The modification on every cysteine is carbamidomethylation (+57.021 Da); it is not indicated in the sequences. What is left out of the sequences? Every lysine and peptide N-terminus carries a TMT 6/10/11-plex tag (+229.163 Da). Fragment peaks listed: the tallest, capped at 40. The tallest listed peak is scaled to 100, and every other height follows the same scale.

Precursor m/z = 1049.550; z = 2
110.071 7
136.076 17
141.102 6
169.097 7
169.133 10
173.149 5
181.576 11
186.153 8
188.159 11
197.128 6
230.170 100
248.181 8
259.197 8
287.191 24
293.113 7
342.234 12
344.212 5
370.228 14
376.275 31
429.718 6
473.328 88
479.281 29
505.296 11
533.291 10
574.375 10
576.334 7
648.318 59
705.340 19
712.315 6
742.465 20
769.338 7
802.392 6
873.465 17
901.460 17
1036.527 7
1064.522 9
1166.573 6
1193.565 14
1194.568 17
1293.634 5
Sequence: GM[+15.9949]YDGPVYEVPATPK, probability 99%
Mods: oxidation on M2 | Theoretical neutral mass: 2097.0858 Da | Explained intensity: 71% | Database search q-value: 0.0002 | Order not shown by the fragments: M2-D4, P6-V10, P11-A12
Explained peaks: 136.076 [immonium Y] | 230.170 [tag ion] | 259.197 [a(1)] | 287.191 [b(1)] | 370.228 [b(2)-CH4SO] | 376.275 [y(1)] | 473.328 [y(2)] | 533.291 [b(3)-CH4SO] | 574.375 [y(3)] | 648.318 [b(4)-CH4SO] | 705.340 [b(5)-CH4SO] | 712.315 [b(4)] | 742.465 [y(5)] | 769.338 [b(5)] | 802.392 [b(6)-CH4SO] | 901.460 [b(7)-CH4SO] | 1064.522 [b(8)-CH4SO] | 1193.565 [b(9)-CH4SO] | 1194.568 [b(9)-CH4SO iso1]

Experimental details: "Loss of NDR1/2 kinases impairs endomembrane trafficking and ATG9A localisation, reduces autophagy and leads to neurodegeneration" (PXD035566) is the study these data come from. The sample analysed here came from Mus musculus. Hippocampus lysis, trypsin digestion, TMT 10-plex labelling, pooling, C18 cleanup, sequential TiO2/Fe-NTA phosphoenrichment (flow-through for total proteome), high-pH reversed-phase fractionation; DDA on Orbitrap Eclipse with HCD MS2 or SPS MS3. Digestion was done with trypsin. The peptide ions were fragmented by HCD; the mass spectrometer was Orbitrap Eclipse.